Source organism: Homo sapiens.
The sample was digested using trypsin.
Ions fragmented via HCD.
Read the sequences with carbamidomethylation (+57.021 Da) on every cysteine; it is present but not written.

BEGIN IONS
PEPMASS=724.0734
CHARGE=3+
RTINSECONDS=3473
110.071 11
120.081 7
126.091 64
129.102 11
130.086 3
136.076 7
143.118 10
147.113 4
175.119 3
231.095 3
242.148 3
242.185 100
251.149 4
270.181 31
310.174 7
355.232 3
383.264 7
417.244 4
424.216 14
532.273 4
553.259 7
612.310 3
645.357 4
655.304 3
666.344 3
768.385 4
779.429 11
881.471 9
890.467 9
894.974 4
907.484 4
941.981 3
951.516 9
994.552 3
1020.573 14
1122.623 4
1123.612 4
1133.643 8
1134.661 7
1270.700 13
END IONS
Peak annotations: 110.071 is imm(H), 129.102 is y1-18, 130.086 is y1-17, 136.076 is imm(Y), 143.118 is a1, 147.113 is y1, 231.095 is internal TE, 242.148 is internal IQ, 242.185 is a2, 251.149 is internal HL, 270.181 is b2, 310.174 is y2, 355.232 is internal LIQ, 383.264 is b3, 424.216 is y3, 553.259 is y4, 666.344 is y5, 779.429 is y6, 890.467 is y7-17, 907.484 is y7, 1020.573 is y8, 1133.643 is y9, 1270.700 is y10
Putative IDs:
  [Acetyl]-KVITESTVHLIQLLENYK - 0.90
  K[Acetyl]VITESTVHLIQLLENYK - 0.05
Positional isomers that this scan does not fully resolve.
Modified residues: acetylation on the N-terminus
Calculated monoisotopic mass: 2169.2045 Da
Mass error: -2.8 ppm
Cleavages seen: 12 of 17
Observed mass: 2169.198 Da